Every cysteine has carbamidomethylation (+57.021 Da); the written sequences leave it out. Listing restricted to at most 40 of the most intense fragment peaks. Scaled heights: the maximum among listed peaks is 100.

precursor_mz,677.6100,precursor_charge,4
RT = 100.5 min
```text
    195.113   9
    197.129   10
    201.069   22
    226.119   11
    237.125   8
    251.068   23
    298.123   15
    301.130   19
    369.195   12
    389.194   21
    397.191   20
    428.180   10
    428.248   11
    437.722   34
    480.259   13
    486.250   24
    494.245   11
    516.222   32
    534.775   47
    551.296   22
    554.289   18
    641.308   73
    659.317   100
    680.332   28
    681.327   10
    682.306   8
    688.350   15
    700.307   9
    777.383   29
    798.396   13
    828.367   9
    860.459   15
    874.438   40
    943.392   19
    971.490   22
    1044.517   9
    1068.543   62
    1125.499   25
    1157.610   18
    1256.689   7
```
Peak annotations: y4 (480.259), y5 (551.296), y6 (688.350), y9 (1044.517), y10 (1157.610), y11 (1256.689), y15(2+) (860.459), b4 (428.248)
Shortlist:
1. IDKAVAFQNPQTHVIENLHAAAYR at M+1 (prob. 85%)
Molecular formula: C121H188N36O35 | Calculated monoisotopic mass: 2705.4038 Da | Bonds covered: 8 of 23 | Taxon: Homo sapiens | Precursor neutral mass: 2706.411 Da (M+1 peak)

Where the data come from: Source organism: Homo sapiens. Conditions of this sample: material: colon mucosa biopsy (sigmoid); clinical group: ulcerative colitis (non-inflamed tissue); method: nanoLC C18, Q Exactive Plus, positive DDA, label-free. Proteins were digested with trypsin. Ions fragmented via HCD.